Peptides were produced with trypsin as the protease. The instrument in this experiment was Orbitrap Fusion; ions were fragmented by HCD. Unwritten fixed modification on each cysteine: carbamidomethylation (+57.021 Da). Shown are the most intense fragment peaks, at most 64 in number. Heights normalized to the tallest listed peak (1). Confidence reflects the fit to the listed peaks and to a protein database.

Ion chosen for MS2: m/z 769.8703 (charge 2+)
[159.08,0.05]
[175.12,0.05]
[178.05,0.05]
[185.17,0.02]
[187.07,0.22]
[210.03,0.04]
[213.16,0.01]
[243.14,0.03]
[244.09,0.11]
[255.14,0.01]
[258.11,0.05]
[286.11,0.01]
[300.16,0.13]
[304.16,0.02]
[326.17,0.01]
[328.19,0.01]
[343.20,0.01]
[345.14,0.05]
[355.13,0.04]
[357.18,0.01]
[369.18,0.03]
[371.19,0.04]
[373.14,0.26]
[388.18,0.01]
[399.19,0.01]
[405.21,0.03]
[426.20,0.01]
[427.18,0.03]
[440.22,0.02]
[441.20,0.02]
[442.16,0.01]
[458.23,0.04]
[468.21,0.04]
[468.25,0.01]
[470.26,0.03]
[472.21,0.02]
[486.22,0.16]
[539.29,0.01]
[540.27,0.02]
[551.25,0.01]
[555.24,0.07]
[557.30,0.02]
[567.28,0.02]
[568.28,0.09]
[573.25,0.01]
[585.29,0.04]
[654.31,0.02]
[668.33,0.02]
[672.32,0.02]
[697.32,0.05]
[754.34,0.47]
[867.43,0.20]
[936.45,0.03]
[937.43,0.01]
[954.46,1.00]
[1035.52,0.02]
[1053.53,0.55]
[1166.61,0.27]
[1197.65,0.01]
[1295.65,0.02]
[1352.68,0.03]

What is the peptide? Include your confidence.
DAGELVSLGEYTER
Conf.: 99%

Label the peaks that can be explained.
175.12 (y1), 304.16 (y2), 405.21 (y3), 568.28 (y4), 697.32 (y5), 754.34 (y6), 867.43 (y7), 954.46 (y8), 1053.53 (y9), 1166.61 (y10), 1295.65 (y11), 1352.68 (y12), 187.07 (b2), 244.09 (b3), 373.14 (b4), 486.22 (b5), 585.29 (b6), 672.32 (b7), 388.18 (y3-NH3), 551.25 (y4-NH3), 936.45 (y8-H2O), 937.43 (y8-NH3), 1035.52 (y9-H2O), 668.33 (y12-NH3++), 355.13 (b4-H2O), 468.21 (b5-H2O), 567.28 (b6-H2O), 654.31 (b7-H2O), 159.08 (a2), 345.14 (a4), 458.23 (a5), 557.30 (a6), 185.17 (internal LV-CO), 213.16 (internal LV), 243.14 (internal EL), 258.11 (internal AGE), 300.16 (internal GEL), 371.19 (internal AGEL)

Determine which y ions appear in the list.
y1, y2, y3, y4, y5, y6, y7, y8, y9, y10, y11 and y12.

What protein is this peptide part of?
Chaperone protein HtpG (HtpG, Q1PZN3, Kuenenia stuttgartiensis), residues 400 to 413.

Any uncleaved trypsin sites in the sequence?
There are none.

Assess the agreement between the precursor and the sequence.
A theoretical m/z of 769.8703 puts the error at 0.0 ppm.